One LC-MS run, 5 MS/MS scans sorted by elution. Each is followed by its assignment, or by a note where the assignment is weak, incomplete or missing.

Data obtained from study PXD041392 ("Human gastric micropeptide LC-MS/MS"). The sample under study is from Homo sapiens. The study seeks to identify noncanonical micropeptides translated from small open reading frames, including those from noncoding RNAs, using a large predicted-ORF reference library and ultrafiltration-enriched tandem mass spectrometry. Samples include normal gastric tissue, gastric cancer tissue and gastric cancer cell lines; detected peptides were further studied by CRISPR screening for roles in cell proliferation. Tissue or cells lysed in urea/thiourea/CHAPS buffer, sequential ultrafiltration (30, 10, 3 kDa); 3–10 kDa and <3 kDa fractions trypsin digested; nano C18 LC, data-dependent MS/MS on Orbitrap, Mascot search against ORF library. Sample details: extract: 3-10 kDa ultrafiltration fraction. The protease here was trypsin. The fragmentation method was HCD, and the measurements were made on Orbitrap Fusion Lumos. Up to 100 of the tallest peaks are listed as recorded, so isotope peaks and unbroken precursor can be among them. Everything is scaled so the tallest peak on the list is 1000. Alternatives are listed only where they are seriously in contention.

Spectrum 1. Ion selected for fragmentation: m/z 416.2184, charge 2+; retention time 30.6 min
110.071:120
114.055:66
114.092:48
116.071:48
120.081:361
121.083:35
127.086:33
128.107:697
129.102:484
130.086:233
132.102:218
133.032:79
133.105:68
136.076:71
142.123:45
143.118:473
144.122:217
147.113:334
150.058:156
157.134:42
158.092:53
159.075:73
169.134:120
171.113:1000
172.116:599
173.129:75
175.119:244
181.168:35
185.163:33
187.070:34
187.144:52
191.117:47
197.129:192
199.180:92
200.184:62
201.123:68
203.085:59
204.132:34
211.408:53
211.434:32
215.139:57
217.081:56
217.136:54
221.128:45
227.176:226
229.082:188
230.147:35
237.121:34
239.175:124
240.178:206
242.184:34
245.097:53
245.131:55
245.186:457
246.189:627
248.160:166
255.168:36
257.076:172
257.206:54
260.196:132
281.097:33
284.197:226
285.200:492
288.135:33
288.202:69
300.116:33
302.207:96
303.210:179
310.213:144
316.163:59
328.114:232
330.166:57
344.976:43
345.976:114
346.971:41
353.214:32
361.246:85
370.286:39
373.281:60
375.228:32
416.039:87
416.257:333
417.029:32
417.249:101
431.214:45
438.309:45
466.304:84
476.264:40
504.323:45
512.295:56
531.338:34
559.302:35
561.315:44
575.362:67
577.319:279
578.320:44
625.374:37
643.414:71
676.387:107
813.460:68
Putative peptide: [Delta:H(2)C(2)]-DDAMLLK
Confidence in the match: 40%
Also possible: something unlisted, 60%
Fragment assignments: y1 at 147.113, y2 at 260.196, y3 at 373.281, y4 at 504.323, y5 at 575.362, b2 at 257.076, b3 at 328.114, y1-H2O at 129.102, y1-NH3 at 130.086, y2-H2O at 242.184, a1 at 114.055, a2 at 229.082, a3 at 300.116

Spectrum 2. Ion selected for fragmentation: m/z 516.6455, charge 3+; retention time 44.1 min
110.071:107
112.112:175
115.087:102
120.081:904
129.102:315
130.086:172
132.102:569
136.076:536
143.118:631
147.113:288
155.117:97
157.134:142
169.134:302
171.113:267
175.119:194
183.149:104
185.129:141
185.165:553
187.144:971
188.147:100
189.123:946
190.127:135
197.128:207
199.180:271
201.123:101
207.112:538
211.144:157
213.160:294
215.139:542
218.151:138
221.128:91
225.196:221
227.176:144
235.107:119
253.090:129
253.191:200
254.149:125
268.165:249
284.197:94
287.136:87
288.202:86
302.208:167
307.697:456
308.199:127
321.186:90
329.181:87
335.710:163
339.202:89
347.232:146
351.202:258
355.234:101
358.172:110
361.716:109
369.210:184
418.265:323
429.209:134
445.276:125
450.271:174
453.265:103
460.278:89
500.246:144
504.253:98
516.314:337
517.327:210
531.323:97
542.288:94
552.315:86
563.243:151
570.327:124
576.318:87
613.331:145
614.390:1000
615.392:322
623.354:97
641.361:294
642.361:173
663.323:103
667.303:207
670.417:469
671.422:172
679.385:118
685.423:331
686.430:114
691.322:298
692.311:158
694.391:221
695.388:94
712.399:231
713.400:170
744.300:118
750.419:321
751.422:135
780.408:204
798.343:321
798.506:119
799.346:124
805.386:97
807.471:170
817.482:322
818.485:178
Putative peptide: [Delta:H(2)C(2)]-IKTFYALAPVATVK
Confidence in the match: 80%
Also possible: something unlisted, 20%
Fragment assignments: y1 at 147.113, y3 at 347.232, y4 at 418.265, y6 at 614.390, y6 2+ at 307.697, y7 at 685.423, y8 at 798.506, b3 2+ at 185.129, b5 at 679.385, b6 at 750.419, y1-H2O at 129.102, y1-NH3 at 130.086, y4-NH3 2+ at 201.123, a1 at 112.112, int APV at 268.165, int APVA at 339.202, int PVAT at 369.210, imm. F at 120.081, imm. Y at 136.076, y6 2+ 13C at 308.199, y6 13C at 615.392, y7 13C at 686.430, b6 13C at 751.422

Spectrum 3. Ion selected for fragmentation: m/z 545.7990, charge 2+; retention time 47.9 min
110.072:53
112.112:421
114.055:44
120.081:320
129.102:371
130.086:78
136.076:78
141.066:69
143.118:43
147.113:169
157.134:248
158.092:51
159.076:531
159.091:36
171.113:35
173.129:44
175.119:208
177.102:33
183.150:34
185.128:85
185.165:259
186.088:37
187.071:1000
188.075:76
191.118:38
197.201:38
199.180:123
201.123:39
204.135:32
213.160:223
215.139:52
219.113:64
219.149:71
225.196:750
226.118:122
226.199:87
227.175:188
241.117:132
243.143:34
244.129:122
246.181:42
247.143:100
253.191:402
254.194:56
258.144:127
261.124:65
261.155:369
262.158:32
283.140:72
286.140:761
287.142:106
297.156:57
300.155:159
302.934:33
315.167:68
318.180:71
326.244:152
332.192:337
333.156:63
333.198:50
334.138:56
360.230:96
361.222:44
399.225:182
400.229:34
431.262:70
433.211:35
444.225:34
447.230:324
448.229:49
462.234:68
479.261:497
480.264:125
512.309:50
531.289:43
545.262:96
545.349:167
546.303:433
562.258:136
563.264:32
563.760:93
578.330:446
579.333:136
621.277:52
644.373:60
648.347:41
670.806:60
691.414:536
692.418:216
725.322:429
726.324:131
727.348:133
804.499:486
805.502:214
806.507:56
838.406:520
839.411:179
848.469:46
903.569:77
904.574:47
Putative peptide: [Delta:H(2)C(2)]-LLIYDASNR
Confidence in the match: 80%
Also possible: something unlisted, 20%
Fragment assignments: y1 at 175.119, y4 at 447.230, y5 at 562.258, y6 at 725.322, y7 at 838.406, b2 at 253.191, y1-NH3 at 158.092, a1 at 112.112, a2 at 225.196, imm. Y at 136.076, a2 13C at 226.199, b2 13C at 254.194, y4 13C at 448.229, y5 13C at 563.264, y6 13C at 726.324, y7 13C at 839.411

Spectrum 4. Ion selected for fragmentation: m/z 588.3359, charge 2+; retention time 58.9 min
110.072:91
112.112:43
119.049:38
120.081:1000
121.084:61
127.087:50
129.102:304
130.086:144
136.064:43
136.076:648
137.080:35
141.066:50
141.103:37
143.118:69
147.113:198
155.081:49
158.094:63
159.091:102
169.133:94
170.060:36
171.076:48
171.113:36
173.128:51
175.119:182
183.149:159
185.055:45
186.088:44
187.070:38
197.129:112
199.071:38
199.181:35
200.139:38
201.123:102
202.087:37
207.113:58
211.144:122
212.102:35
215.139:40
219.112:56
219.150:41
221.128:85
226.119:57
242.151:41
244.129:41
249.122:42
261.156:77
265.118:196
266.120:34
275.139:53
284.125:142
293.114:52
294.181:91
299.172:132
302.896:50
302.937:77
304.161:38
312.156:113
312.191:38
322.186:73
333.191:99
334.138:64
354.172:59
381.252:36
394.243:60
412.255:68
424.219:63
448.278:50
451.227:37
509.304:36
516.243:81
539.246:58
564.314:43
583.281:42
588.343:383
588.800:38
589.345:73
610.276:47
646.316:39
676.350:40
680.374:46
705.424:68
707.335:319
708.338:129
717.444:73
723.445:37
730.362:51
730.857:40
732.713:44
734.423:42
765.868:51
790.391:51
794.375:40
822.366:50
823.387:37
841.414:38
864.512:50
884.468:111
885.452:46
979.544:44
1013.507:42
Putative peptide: [Delta:H(2)C(2)]-IGDFGLVTSLK
Confidence in the match: 75%
Also possible: something unlisted, 25%
Fragment assignments: y1 at 147.113, y4 at 448.278, y7 at 717.444, y8 at 864.512, y9 at 979.544, b2 at 197.129, b3 at 312.156, b5 at 516.243, y1-H2O at 129.102, y1-NH3 at 130.086, a1 at 112.112, a2 at 169.133, imm. F at 120.081, imm. F 13C at 121.084

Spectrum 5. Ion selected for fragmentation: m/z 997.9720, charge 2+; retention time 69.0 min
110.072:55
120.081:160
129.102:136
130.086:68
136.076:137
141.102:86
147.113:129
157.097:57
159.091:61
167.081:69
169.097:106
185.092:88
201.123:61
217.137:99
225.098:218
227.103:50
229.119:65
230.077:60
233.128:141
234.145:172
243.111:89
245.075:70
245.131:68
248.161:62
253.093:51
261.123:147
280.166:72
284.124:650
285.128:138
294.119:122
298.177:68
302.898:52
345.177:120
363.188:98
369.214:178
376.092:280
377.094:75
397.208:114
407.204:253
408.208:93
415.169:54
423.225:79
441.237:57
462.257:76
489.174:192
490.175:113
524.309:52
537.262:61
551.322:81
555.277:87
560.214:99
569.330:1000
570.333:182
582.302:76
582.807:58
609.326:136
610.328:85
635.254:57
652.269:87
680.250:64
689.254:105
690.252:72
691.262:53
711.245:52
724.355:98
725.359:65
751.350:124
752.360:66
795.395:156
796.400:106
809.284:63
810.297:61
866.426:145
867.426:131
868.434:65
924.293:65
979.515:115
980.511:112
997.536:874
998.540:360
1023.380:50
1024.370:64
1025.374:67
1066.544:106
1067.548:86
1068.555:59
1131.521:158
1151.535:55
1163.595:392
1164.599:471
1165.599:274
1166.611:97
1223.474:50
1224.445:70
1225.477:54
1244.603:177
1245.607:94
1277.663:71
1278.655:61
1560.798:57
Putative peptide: [Acetyl]-AFYNNVLGEYEEYITK
Confidence in the match: 70%
Also possible: something unlisted, 30%
Fragment assignments: y1 at 147.113, y2 at 248.161, y4 at 524.309, y9 at 1131.521, y10 at 1244.603, b2 at 261.123, b5 at 652.269, b6 at 751.350, y1-H2O at 129.102, y1-NH3 at 130.086, b2-H2O at 243.111, b5-NH3 at 635.254, a2 at 233.128, imm. F at 120.081, imm. Y at 136.076, b6 13C at 752.360, y10 13C at 1245.607